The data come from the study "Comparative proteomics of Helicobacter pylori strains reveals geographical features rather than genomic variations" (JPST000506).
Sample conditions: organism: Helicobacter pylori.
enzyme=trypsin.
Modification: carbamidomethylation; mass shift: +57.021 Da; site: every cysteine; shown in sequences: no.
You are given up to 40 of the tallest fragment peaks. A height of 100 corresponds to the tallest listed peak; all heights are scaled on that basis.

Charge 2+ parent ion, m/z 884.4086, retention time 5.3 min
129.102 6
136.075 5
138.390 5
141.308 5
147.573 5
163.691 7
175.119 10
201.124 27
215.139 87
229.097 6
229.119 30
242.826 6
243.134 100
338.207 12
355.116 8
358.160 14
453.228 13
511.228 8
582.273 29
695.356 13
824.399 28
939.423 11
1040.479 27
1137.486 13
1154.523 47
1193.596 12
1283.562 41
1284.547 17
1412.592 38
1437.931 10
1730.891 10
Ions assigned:
175.119	y1
453.228	y3
582.273	y4
695.356	y5
824.399	y6
939.423	y7
1040.479	y8
1154.523	y9
1283.562	y10
1412.592	y11
243.134	b2
1137.486	y9-NH3
338.207	b3-H2O
215.139	a2
358.160	int. DEI
Top candidate: ELLEENTDEIEFMR (confidence 99%)
Modified residues: none
Chemical formula: C75H118N18O29S
Calculated monoisotopic mass: 1766.8033 Da
Mass error: -0.4 ppm
Cleavages seen: 11 of 13
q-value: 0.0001
Neutral mass: 1766.803 Da
Order not fixed by the main ion series: E1-L2, F12-M13